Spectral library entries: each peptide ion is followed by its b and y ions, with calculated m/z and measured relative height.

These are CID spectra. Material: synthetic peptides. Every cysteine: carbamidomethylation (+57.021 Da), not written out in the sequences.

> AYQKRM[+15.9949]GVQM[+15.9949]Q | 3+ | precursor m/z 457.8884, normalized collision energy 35
235.11	120	b_2
363.17	30	b_3
397.70	100	b_6(2+)
441.20	20	y_7(2+)
505.25	270	y_8(2+)
569.28	999	y_9(2+)
578.26	230	y_5
650.81	40	y_10(2+)
794.40	20	b_6

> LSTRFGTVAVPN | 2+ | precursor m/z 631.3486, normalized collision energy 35
230.11	460	y_2
329.18	40	y_3
400.22	20	y_4
458.27	20	b_4
467.26	20	b_9(2+)
499.29	20	y_5
516.80	60	b_10(2+)
565.32	40	b_11(2+)
763.41	10	b_7
862.48	80	b_8
933.52	80	b_9
1032.58	999	b_10

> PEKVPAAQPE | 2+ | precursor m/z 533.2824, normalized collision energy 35
227.10	40	b_2
245.11	679	y_2
311.68	10	b_6(2+)
355.20	100	b_3
373.17	40	y_3
411.23	120	b_8(2+)
420.23	30	y_8(2+)
444.21	50	y_4
454.27	240	b_4
459.76	140	b_9(2+)
484.76	70	y_9(2+)
515.25	659	y_5
551.32	40	b_5
612.30	240	y_6
622.36	60	b_6
693.39	100	b_7
711.37	80	y_7
821.45	999	b_8
839.46	80	y_8
918.50	10	b_9
968.50	30	y_9

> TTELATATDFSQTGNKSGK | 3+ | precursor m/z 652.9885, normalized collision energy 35
203.10	30	b_2
332.15	40	b_3
445.23	40	b_4
516.27	40	b_5
527.27	10	y_10(2+)
617.31	20	b_6
635.31	110	y_12(2+)
670.83	140	y_13(2+)
721.35	350	y_14(2+)
756.87	500	y_15(2+)
813.41	350	y_16(2+)
877.93	999	y_17(2+)
928.46	40	y_18(2+)

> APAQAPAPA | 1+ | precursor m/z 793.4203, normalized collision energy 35
240.13	20	b_3
355.20	170	y_4
368.19	210	b_4
426.23	160	y_5
439.23	789	b_5
536.28	140	b_6
554.29	60	y_6
607.32	999	b_7
625.33	20	y_7
704.37	80	b_8
722.38	60	y_8

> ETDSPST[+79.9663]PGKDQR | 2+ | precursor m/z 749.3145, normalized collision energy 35
303.18	460	y_2
418.20	90	y_3
433.16	10	b_4
533.24	80	y_9(2+)
546.30	20	y_4
576.76	420	y_10(2+)
598.23	30	b_11(2+)
617.24	10	b_6
634.27	30	y_11(2+)
684.79	70	y_12(2+)
700.37	999	y_6
798.26	20	b_7
968.42	70	y_8
1080.42	50	b_10
1195.45	20	b_11
1323.51	20	b_12

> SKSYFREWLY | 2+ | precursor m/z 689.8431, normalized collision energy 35
216.13	60	b_2
295.17	50	y_2
303.17	20	b_3
466.23	20	b_4
481.24	10	y_3
542.76	80	b_8(2+)
582.28	30	y_8(2+)
599.31	999	b_9(2+)
610.29	10	y_4
613.30	30	b_5
646.33	50	y_9(2+)
766.39	60	y_5
769.40	50	b_6
898.44	80	b_7
913.46	110	y_6
1076.52	120	y_7
1084.52	120	b_8
1163.55	420	y_8
1197.61	50	b_9

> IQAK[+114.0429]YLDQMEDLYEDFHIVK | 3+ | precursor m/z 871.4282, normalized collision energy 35
248.67	20	y_4(2+)
313.19	40	b_3
359.27	30	y_3
444.23	20	y_7(2+)
473.75	30	b_7(2+)
496.32	80	y_4
525.77	80	y_8(2+)
537.78	20	b_8(2+)
555.32	70	b_4
582.31	100	y_9(2+)
603.30	70	b_9(2+)
639.82	60	y_10(2+)
643.39	140	y_5
704.34	40	y_11(2+)
718.39	130	b_5
725.34	110	b_11(2+)
758.42	210	y_6
769.86	110	y_12(2+)
781.88	170	b_12(2+)
831.47	250	b_6
833.89	529	y_13(2+)
863.41	260	b_13(2+)
887.46	140	y_7
891.41	110	y_14(2+)
927.93	70	b_14(2+)
946.50	140	b_7
947.95	80	y_15(2+)
985.45	60	b_15(2+)
1029.48	350	y_16(2+)
1050.53	300	y_8
1058.98	40	b_16(2+)
1074.56	80	b_8
1127.51	100	b_17(2+)
1150.55	100	y_17(2+)
1163.61	80	y_9
1184.05	110	b_18(2+)
1186.07	999	y_18(2+)
1205.60	30	b_9
1233.59	170	b_19(2+)
1250.10	70	y_19(2+)
1278.64	80	y_10
1334.64	20	b_10
1407.68	50	y_11
1449.67	30	b_11
1538.72	20	y_12
1562.75	20	b_12

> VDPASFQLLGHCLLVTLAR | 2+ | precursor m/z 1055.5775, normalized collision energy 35
460.29	40	y_4
559.36	30	y_5
617.29	20	b_6
672.44	30	y_6
683.41	20	y_12(2+)
719.86	10	b_13(2+)
745.35	20	b_7
785.52	40	y_7
820.97	30	y_14(2+)
858.44	50	b_8
864.48	40	y_15(2+)
876.46	10	b_16(2+)
900.00	20	y_16(2+)
933.00	10	b_17(2+)
945.55	90	y_8
948.53	999	y_17(2+)
968.52	20	b_18(2+)
971.52	70	b_9
1006.04	40	y_18(2+)
1028.54	80	b_10
1082.61	100	y_9
1139.64	290	y_10
1165.60	30	b_11
1252.72	140	y_11
1325.63	20	b_12
1365.80	80	y_12
1438.71	20	b_13
1493.86	50	y_13
1551.80	30	b_14
1640.93	10	y_14
1650.87	30	b_15